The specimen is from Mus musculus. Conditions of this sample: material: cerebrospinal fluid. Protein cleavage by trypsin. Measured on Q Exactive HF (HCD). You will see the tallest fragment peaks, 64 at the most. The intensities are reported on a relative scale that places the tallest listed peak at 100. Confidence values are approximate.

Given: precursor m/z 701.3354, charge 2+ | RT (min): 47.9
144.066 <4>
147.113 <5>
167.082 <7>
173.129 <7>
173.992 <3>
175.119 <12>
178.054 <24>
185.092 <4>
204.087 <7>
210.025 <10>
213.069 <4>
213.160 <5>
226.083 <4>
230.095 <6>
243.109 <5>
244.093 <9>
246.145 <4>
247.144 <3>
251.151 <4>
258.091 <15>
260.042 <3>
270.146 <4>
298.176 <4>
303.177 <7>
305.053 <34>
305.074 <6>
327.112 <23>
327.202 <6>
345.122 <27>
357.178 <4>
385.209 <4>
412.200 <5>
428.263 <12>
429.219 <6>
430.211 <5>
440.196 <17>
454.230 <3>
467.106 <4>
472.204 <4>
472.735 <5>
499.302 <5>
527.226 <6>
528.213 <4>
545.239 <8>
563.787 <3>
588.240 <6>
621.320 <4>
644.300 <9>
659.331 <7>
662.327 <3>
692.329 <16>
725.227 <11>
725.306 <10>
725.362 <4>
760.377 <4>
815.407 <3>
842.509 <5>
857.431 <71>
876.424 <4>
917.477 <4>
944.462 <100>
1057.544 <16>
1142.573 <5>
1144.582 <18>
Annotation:
- y1+ +R, 175.119
- y4+ +PGV, 428.263
- y5+ +A, 499.302
- y6+ +C(cam), 659.331
- y7+ +T, 760.377
- y8+ +P, 857.431
- y8++, 429.219
- y9+ +S, 944.462
- y9++, 472.735
- y10+ +I, 1057.544
- y11+ +S, 1144.582
- y12++ +P, 621.320
- b2+ +C(cam)P, 258.091
- b3+ +S, 345.122
- b5+ +IS, 545.239
- y11-H2O++, 563.787
- b3-H2O+, 327.112
- b4-H2O+, 440.196
- b5-H2O+, 527.226
- a2+, 230.095
- prec-H2O++, 692.329
- int. PS-H2O, 167.082
- int. PS, 185.092
- int. PSI, 298.176
- int. PSIS, 385.209
Suggested sequence: C(cam)PSISPTC(cam)APGVR, very high
Molecular formula: C57H96N18O19S2; Error: +1.6 ppm; Cleavages seen: 10 of 12; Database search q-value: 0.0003; Protein match: CCN family member 3 (Ccn3, Q64299); Protein positions: 37-49; Residues the ladder does not order: P10-V12